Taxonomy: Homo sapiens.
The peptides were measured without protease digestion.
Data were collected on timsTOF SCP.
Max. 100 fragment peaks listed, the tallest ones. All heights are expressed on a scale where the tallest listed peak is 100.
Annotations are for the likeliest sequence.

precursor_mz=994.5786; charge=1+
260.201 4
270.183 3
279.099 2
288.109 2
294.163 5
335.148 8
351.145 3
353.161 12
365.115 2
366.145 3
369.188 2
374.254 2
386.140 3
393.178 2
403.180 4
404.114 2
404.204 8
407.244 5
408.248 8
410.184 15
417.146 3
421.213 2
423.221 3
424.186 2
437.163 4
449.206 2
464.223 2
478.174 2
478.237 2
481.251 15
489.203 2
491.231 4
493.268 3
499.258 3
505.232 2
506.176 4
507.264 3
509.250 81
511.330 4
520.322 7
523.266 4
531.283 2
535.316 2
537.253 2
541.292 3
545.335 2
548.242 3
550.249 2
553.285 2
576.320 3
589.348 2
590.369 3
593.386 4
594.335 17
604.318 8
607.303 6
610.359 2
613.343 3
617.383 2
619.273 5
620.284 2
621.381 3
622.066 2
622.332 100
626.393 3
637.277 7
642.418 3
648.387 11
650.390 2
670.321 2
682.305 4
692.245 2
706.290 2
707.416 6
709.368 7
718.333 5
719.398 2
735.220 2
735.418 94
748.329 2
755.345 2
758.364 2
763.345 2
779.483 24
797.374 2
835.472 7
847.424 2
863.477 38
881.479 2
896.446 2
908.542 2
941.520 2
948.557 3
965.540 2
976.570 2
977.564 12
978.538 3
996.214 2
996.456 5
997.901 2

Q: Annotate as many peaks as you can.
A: 642.418 y6 | 779.483 y7 +H | 353.161 b3 +SQH | 410.184 b4 +G | 509.250 b5 +V | 622.332 b6 +I | 735.418 b7 +I | 863.477 b8 +Q | 491.231 b5-H2O | 604.318 b6-H2O | 481.251 a5 | 594.335 a6 | 707.416 a7 | 835.472 a8 | 976.570 precursor-H2O | 270.183 internal-GVI | 294.163 internal-HGV | 407.244 internal-HGVI

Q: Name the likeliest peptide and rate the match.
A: SQHGVIIQL [99%]

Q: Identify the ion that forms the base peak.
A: The peak at m/z 622.332 comes from b6, that is, the first 6 residues (SQHGVI), charge 1+.